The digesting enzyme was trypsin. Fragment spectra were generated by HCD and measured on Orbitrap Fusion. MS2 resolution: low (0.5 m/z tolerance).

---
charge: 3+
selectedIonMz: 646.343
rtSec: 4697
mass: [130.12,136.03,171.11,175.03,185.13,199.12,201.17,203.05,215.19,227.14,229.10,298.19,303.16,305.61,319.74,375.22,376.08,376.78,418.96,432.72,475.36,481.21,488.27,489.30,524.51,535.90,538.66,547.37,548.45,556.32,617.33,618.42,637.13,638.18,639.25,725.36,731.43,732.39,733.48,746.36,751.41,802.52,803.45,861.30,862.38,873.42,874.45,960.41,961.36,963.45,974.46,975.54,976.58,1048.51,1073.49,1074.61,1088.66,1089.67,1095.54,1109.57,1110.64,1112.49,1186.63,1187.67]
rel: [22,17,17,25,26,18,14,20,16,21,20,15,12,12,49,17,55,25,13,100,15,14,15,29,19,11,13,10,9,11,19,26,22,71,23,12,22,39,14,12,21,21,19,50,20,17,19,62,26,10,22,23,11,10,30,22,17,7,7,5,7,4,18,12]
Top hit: (+43.01)-MQTPHILIVEDELVTR (confidence 0.85); alternatively anything else (confidence 0.15)
Elemental formula: C84H141N23O27S
Monoisotopic mass: 1936.0088 Da
Backbone bonds with an ion: 11 of 15
Explained peaks: {"y1": 175.03, "b2": 303.16, "b5^2+": 319.74, "y3": 375.22, "a3": 376.08, "b7^2+": 432.72, "y4": 488.27, "b8^2+": 489.30, "b9^2+": 538.66, "y5": 617.33, "b5": 638.18, "b5 iso1": 639.25, "b12^2+": 725.36, "y6": 732.39, "y6 iso1": 733.48, "b6": 751.41, "y7": 861.30, "y7 iso1": 862.38, "y8": 960.41, "y8 iso1": 961.36, "y9": 1073.49, "y9 iso1": 1074.61, "y10": 1186.63, "y10 iso1": 1187.67}